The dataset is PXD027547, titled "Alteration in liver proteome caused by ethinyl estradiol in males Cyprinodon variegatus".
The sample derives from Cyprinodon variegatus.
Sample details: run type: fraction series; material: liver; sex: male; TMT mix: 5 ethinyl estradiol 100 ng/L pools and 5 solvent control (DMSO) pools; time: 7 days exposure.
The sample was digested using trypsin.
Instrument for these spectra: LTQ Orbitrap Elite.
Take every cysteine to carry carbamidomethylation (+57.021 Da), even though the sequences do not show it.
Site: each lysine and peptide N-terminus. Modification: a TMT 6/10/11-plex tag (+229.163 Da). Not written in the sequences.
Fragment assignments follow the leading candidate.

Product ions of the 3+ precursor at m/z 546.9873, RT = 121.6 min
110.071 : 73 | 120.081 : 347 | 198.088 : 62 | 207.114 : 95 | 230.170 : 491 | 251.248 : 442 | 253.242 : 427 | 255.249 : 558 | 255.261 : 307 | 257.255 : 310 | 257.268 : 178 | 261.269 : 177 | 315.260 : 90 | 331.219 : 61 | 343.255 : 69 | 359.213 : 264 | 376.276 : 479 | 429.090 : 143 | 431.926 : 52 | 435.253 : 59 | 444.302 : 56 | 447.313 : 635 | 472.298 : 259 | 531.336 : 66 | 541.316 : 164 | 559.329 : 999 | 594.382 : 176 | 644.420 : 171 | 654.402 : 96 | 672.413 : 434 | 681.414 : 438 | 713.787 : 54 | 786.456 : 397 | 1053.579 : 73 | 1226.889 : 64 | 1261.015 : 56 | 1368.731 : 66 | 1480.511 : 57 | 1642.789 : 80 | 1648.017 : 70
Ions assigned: 376.276 is y_1, 447.313 is y_2, 594.382 is y_3, 681.414 is y_4, 359.213 is b_1, 472.298 is b_2, 559.329 is b_3, 672.413 is b_4, 786.456 is b_5, 654.402 is b_4-H2O, 331.219 is a_1, 444.302 is a_2, 531.336 is a_3, 644.420 is a_4, 541.316 is precursor-NH3+++, 120.081 is imm. F, 230.170 is whole tag
Proposed sequence: ELSLNTASFAK 99%
Modified residues: only the fixed ones | Elemental formula: C68[13C]8H125N15[15N]2O22 | Theoretical neutral mass: 1637.9394 Da | Precursor error: +0.4 ppm | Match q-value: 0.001 | Organism: Cyprinodon variegatus | Neutral mass: 1637.940 Da